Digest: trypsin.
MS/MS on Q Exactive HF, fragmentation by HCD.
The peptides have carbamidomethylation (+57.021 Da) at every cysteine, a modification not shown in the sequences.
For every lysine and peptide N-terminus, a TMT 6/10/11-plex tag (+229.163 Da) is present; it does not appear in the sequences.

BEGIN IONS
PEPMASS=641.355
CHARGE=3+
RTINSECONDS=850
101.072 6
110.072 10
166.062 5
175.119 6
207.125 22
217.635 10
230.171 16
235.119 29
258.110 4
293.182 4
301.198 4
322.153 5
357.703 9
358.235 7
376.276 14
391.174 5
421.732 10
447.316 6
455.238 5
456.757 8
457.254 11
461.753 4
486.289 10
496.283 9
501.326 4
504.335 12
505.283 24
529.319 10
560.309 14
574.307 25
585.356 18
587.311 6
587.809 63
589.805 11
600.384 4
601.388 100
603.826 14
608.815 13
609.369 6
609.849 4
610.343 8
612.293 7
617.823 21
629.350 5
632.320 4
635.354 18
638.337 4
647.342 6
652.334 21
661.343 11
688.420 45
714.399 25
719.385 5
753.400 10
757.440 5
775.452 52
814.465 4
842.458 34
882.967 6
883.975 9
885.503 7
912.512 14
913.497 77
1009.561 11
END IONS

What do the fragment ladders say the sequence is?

The neutral mass of the precursor (m/z 641.355, 3+) is 1921.043 Da.

Reading the y ions from the C-terminus, with water plus a proton (19.018) as the start:
y1 376.276: +357.258 = K(+229.16)
y2 447.316: +71.040 = A
y3 504.335: +57.019 = G
y4 601.388: +97.053 = P
y5 688.420: +87.032 = S
y6 775.452: +87.032 = S
y7 912.512: +137.060 = H
y8 1009.561: +97.049 = P
Gap between the last y ion and the whole peptide (MH+): 912.49 = an unassigned stretch

b series, reading in from the N-terminus, initial value a proton (1.007):
b2 486.289: +485.282 = maybe Q + Q, after taking off the terminal +229.16
b3 585.356: +99.067 = V
b4 714.399: +129.043 = E
b5 842.458: +128.059 = Q
b6 913.497: +71.039 = A

That gives (485.282 Da)VEQAPHSSPGAK; these steps do not settle the rest.

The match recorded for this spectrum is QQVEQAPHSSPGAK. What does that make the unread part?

485.282 = [TMT6plex]-QQ (calculated 485.280)
Whole peptide: calculated 1921.042 Da, measured 1921.043.

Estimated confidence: 0.99
What each peak is:
imm(Q)	101.072
imm(H)	110.072
internal-PH-CO	207.125
tag ion	230.171
internal-PH	235.119
internal-EQ	258.110
y4 2+	301.198
internal-PHS	322.153
y1	376.276
y2	447.316
y7 2+	456.757
b2	486.289
y8-H2O 2+	496.283
y3	504.335
y8 2+	505.283
b8 2+	574.307
b3	585.356
y4	601.388
b9-H2O 2+	608.815
b9 2+	617.823
precursor-H2O 3+	635.354
b10-H2O 2+	652.334
b10 2+	661.343
y5	688.420
b4	714.399
y6-H2O	757.440
y6	775.452
a5	814.465
b5	842.458
a6	885.503
y7	912.512
b6	913.497
y8	1009.561